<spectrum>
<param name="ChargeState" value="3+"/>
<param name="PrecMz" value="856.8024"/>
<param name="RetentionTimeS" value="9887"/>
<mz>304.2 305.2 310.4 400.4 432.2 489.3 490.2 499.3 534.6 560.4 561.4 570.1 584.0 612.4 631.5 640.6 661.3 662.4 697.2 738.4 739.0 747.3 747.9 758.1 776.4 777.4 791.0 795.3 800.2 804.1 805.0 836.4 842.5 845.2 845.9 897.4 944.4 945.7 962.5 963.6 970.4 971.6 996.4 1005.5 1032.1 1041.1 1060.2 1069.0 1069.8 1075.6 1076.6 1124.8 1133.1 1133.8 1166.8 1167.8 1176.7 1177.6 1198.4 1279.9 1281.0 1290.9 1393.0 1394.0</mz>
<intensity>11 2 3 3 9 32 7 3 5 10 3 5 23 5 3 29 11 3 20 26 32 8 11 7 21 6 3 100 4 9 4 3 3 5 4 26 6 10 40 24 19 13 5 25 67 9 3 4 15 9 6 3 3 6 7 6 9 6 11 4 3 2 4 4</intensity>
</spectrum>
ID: (+229.16)-AVVIDDQPVLLTLWDTAGQER
Probability correct: 99%
Modified residues: a TMT 6/10/11-plex tag on the N-terminus
Formula: C112[13C]4H187N28[15N]O36
Mass error: +2.2 ppm
Intensity explained: 71%
Backbone bonds with an ion: 16 of 20
From protein: Ras-related protein Rab-21 (PAPYR_3603, A0ABQ8UM07)
Taxon: Paratrimastix pyriformis
Residues whose order the peaks leave open: A1-V2, P8-V9, E20-R21
Interpreted peaks: 304.2 = y2; 432.2 = y3; 489.3 = y4; 560.4 = y5; 661.3 = y6; 776.4 = y7; 962.5 = y8; 1075.6 = y9; 1176.7 = y10; 800.2 = y14++; 400.4 = b2; 499.3 = b3; 612.4 = b4; 842.5 = b6; 1166.8 = b9; 584.0 = b9++; 1279.9 = b10; 640.6 = b10++; 1393.0 = b11; 697.2 = b11++; 747.9 = b12++; 804.1 = b13++; 897.4 = b14++; 1005.5 = b16++; 1133.1 = b19++; 944.4 = y8-H2O; 791.0 = y14-H2O++; 631.5 = b10-H2O++; 738.4 = b12-H2O++; 795.3 = b13-H2O++; 945.7 = b15-H2O++; 1060.2 = b18-H2O++; 490.2 = y4 isotope; 561.4 = y5 isotope; 662.4 = y6 isotope; 777.4 = y7 isotope; 963.6 = y8 isotope; 1076.6 = y9 isotope; 1167.8 = b9 isotope; 1177.6 = y10 isotope; 1281.0 = b10 isotope; 1394.0 = b11 isotope

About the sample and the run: The sample comes from Paratrimastix pyriformis. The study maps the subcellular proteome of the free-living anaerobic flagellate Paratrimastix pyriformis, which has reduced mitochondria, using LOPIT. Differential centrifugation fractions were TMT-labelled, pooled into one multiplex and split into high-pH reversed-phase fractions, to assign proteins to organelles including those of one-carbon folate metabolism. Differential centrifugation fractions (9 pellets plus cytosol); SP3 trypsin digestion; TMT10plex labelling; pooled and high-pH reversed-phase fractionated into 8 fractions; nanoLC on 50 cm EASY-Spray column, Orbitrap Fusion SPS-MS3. Sample details: material: cells; tmt channels: differential centrifugation subcellular fractions (LOPIT). The peptides result from digestion with trypsin. Peptides were fragmented with CID and the spectra were recorded on Orbitrap Fusion. Expect fragment mass errors of up to 0.5 m/z.